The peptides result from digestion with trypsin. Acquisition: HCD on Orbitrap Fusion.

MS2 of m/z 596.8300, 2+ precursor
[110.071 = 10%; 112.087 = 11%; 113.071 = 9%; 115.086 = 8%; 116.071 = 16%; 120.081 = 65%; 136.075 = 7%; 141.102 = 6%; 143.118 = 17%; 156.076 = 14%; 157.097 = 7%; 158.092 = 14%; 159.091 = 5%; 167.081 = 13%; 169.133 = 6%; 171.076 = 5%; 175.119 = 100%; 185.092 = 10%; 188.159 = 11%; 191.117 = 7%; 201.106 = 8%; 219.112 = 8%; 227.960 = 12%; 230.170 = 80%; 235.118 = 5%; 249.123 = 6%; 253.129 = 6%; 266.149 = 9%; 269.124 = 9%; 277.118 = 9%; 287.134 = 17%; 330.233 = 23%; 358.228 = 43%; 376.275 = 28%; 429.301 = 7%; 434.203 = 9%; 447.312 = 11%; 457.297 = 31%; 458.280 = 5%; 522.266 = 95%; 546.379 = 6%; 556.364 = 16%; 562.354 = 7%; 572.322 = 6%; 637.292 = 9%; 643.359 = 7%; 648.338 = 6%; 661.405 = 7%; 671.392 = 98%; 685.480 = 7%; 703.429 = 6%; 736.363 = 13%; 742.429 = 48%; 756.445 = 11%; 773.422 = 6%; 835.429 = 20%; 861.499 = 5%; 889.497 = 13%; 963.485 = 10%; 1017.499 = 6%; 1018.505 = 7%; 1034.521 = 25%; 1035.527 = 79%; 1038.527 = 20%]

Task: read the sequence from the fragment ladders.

The precursor's neutral mass is 1191.645 Da, given m/z 596.8300 and charge 2+.

y series, reading in from the C-terminus, initial value water plus a proton (19.018):
y1 175.119: +156.101 = R
y(n) 522.266: +347.147 = an unread stretch
y(n) 637.292: +115.026 = D
y(n) 736.363: +99.071 = V
y(n) 835.429: +99.066 = V
Step from the last y ion to MH+: 357.22 = Q with the terminal +229.16

b series, N-terminal residue first, counted from a proton (1.007):
b1 358.228: +357.221 = Q with the terminal +229.16
b2 457.297: +99.069 = V
b3 556.364: +99.067 = V
b4 671.392: +115.028 = D
b5 742.429: +71.037 = A
b6 889.497: +147.068 = F
End of the b ladder to MH+ - H2O: 285.15 = a gap (could be E + R, or V + W, in either order)

From b 889.497, y 175.119 and the neutral mass: 129.04 = E

We match the spectrum to [TMT6plex]-QVVDAFER, calculated mass 1191.645 Da.

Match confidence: firm, 99%
Assignments:
175.119	y1
671.392	b4
522.266	y4
230.170	tag ion
120.081	imm(F)
742.429	b5
358.228	b1
457.297	b2
330.233	a1
835.429	y7
287.134	y2-NH3
556.364	b3
158.092	y1-NH3
736.363	y6
889.497	b6
112.087	imm(R-NH3)
637.292	y5
434.203	y3-NH3
277.118	internal FE
219.112	internal AF
429.301	a2
191.117	internal AF-CO
249.123	internal FE-CO
861.499	a6